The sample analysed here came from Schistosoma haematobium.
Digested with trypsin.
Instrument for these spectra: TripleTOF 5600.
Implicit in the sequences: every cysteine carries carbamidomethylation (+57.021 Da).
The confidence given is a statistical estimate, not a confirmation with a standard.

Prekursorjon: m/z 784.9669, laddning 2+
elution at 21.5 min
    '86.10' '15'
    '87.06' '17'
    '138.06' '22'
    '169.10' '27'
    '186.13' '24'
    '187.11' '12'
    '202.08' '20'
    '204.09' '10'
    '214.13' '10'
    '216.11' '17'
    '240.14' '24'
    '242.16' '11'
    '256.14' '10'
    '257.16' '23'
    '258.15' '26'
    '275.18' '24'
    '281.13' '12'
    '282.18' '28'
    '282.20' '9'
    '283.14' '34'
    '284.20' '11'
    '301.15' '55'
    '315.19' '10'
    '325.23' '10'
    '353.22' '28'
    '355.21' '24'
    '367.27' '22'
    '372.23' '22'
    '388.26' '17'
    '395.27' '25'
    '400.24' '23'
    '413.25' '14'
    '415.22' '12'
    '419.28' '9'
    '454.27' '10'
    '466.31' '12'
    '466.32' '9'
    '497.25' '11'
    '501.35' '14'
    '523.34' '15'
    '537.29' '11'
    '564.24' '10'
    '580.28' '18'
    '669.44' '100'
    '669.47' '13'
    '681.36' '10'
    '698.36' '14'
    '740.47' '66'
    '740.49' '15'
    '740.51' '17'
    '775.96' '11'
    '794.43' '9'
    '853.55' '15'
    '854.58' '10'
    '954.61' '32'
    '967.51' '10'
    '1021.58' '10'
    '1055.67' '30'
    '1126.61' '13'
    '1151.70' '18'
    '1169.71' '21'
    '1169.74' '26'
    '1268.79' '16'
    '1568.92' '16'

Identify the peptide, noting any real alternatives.
VSNVNTTIAPALIQK
Certainty: very strong
Alternatives: none

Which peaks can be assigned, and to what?
669.44 → y6
740.47 → y7
301.15 → b3
283.14 → b3-H2O
954.61 → y9
1055.67 → y10
282.18 → internal IAP
353.22 → internal IAPA
169.10 → b2-H2O
258.15 → y2-NH3
395.27 → internal PALI
275.18 → y2
240.14 → internal APA
257.16 → y2-H2O
1169.71 → y11
202.08 → internal SN
1151.70 → y11-H2O
87.06 → imm. N
388.26 → y3
1568.92 → parent
1268.79 → y12
86.10 → imm. L/I
523.34 → internal PALIQ
853.55 → y8
501.35 → y4
698.36 → b7-H2O
187.11 → b2
497.25 → b5-NH3
242.16 → internal IQ
775.96 → parent-H2O++

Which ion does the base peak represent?
The annotation at m/z 669.44 is y6, which stands for the last 6 residues (PALIQK), charge 1+.

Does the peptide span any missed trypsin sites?
No.